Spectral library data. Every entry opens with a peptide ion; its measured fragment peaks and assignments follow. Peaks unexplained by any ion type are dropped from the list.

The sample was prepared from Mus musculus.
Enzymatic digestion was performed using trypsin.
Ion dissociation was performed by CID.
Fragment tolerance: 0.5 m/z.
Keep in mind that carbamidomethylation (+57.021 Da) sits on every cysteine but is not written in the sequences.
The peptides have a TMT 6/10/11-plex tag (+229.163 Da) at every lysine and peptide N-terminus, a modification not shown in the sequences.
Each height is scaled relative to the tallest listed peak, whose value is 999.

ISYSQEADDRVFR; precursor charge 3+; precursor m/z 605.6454
(175.08,32) "y1"
(289.27,592) "y4^2"
(322.18,60) "y2"
(343.20,54) "b1"
(346.80,999) "y5^2"
(421.17,79) "y3"
(422.24,24) "y3+i"
(430.23,45) "b2"
(439.83,408) "y7^2"
(577.25,38) "y4"
(593.26,211) "b3"
(594.17,97) "b3+i"
(599.77,391) "p-18^3"
(680.13,66) "b4"
(681.27,23) "b4+i"
(693.25,34) "y11^2"
(736.94,264) "y12^2"
(747.30,109) "b11^2"
(807.48,95) "y6"
(821.07,549) "b12^2"
(937.22,169) "b6"
(938.21,91) "b6+i"
(1008.27,25) "b7"
(1123.24,254) "b8"
(1124.25,137) "b8+i"
(1238.25,140) "b9"
(1239.39,77) "b9+i"
Certainty: very high, 99%

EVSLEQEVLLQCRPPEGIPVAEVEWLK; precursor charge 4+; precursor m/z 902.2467
(376.21,284) "y1"
(377.23,70) "y1+i"
(489.23,161) "y2"
(490.29,60) "y2+i"
(650.35,126) "y9^2 or y15^3"
(675.29,193) "y3"
(676.31,60) "y3+i"
(804.33,124) "y4"
(805.24,59) "y4+i"
(907.74,293) "b13^2"
(1154.61,999) "b18^2"
(1299.52,43) "y9"
(1300.44,34) "y9+i"
Certainty: very high, 99%

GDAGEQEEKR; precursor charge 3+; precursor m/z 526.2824
(175.15,59) "y1"
(266.69,313) "y2^2"
(330.26,51) "b5^2"
(331.24,225) "y3^2"
(402.25,439) "b2"
(403.27,45) "b2+i"
(459.81,526) "y5^2"
(520.31,210) "p-18^3"
(530.21,87) "b4"
(588.36,999) "y8^2"
(659.29,450) "b5"
(701.77,300) "b9^2"
(787.29,43) "b6"
(916.36,77) "b7"
(1045.54,131) "b8"
Certainty: very high, 99%

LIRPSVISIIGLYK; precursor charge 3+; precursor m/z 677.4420
(376.21,538) "y1"
(539.26,674) "y2"
(604.90,999) "b9^2"
(689.97,617) "b11^2"
(746.39,661) "b12^2"
Certainty: very high, 99%

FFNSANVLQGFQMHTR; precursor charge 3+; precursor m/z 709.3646
(413.14,95) "y3"
(438.73,117) "y7^2"
(455.55,103) "b6^2"
(502.90,91) "y8^2"
(505.35,754) "b7^2"
(524.17,33) "b2"
(544.13,158) "y4"
(545.14,59) "y4+i"
(559.48,186) "y9^2"
(561.83,157) "b8^2"
(638.16,70) "b3"
(654.41,321) "b10^2"
(672.11,167) "y5"
(673.18,55) "y5+i"
(692.11,201) "y12-18^2"
(703.50,999) "p-18^3"
(725.12,73) "b4"
(796.18,167) "b5"
(797.23,72) "b5+i"
(819.12,119) "y6"
(820.14,63) "y6+i"
(857.76,112) "b13^2"
(876.18,532) "y7"
(877.19,238) "y7+i"
(910.25,385) "b6"
(911.27,266) "b6+i"
(926.14,252) "b14^2"
(976.43,110) "b15^2"
(1004.23,357) "y8"
(1009.25,239) "b7"
(1010.30,195) "b7+i"
(1117.31,168) "y9"
(1118.42,127) "y9+i"
(1122.31,101) "b8"
(1123.42,90) "b8+i"
Certainty: very high, 99%

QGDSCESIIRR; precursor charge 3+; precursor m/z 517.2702
(175.07,39) "y1"
(322.81,152) "y5^2"
(358.20,34) "b1"
(488.43,187) "b7-18^2"
(510.97,999) "y8^2"
(530.35,419) "b3"
(617.19,46) "b4"
(688.28,196) "b10^2"
(906.25,65) "b6"
Certainty: very high, 99%